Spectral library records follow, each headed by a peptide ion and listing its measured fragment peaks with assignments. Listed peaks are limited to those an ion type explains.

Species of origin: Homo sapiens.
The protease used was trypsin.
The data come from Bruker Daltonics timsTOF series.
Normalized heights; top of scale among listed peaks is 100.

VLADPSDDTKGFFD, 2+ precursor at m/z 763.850
205.094 5 internal GF
284.197 11 b(3)+
399.222 76 b(4)+
415.146 7 internal DPSD
428.179 5 y(3)+
496.274 8 b(5)+
555.736 4 y(10)-H2O++
564.741 79 y(10)++
613.247 6 y(11)-H2O++
613.299 11 y(5)+
622.254 34 y(11)++
623.793 6 b(12)++
644.285 7 internal PSDDTK
657.775 19 y(12)++
697.332 7 b(13)++
705.303 5 y(13)-H2O++
714.311 12 y(13)++
714.340 12 y(6)+
754.844 18 p-H2O++
795.358 3 b(8)-H2O+
813.354 4 b(8)+
829.372 16 y(7)+
944.387 10 y(8)+
1013.421 3 y(9)-H2O+
1031.428 17 y(9)+
1110.482 3 y(10)-H2O+
1128.481 100 y(10)+
1228.588 5 b(12)-H2O+
1243.505 18 y(11)+
1314.552 14 y(12)+
How sure: 99%

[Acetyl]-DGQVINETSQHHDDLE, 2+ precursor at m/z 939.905
325.111 9 b(3)-H2O+
343.123 100 b(3)+
442.187 34 b(4)+
490.216 11 internal SQHH
555.276 33 b(5)+
610.251 10 y(5)-H2O+
628.260 10 y(5)+
669.315 11 b(6)+
719.305 14 y(12)++
768.843 19 y(13)++
798.364 35 b(7)+
809.846 10 b(14)++
852.384 13 y(15)-H2O++
852.876 17 y(15)-NH3++
861.382 7 y(15)++
861.885 12 y(15)++ iso1
866.373 85 b(15)++
893.376 5 y(7)+
930.895 35 p-H2O++
931.391 81 p-NH3++
980.405 16 y(8)+
1063.432 7 y(9)-H2O+
1081.456 7 y(9)+
1210.479 8 y(10)+
1324.543 8 y(11)+
How sure: 85%

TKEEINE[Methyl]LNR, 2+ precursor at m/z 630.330
230.150 4 b(2)+
341.175 5 b(3)-H2O+
359.190 24 b(3)+
402.236 4 y(3)+
470.222 5 b(4)-H2O+
488.234 4 b(4)+
545.299 20 y(4)+
573.322 10 a(5)+
579.800 8 y(9)++
580.305 11 y(9)++ iso1
601.309 7 b(5)+
621.323 14 p-H2O++
621.822 27 p-NH3++
659.346 48 y(5)+
772.425 36 y(6)+
858.422 4 b(7)+
901.464 76 y(7)+
971.504 5 b(8)+
1012.508 4 y(8)-H2O+
1030.509 100 y(8)+
How sure: 90%

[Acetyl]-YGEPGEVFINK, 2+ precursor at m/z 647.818
245.093 12 b(2)-H2O+
263.097 3 b(2)+
364.146 11 a(3)+
374.240 13 y(3)+
392.140 48 b(3)+
452.246 80 y(8)++
521.303 29 y(4)+
620.367 19 y(5)+
639.302 6 p-NH3++
657.256 5 b(6)-H2O+
675.251 11 b(6)+
774.329 3 b(7)+
806.450 10 y(7)+
886.462 4 y(8)-NH3+
903.485 100 y(8)+
1014.513 5 y(9)-H2O+
1089.552 9 y(10)+
How sure: 90%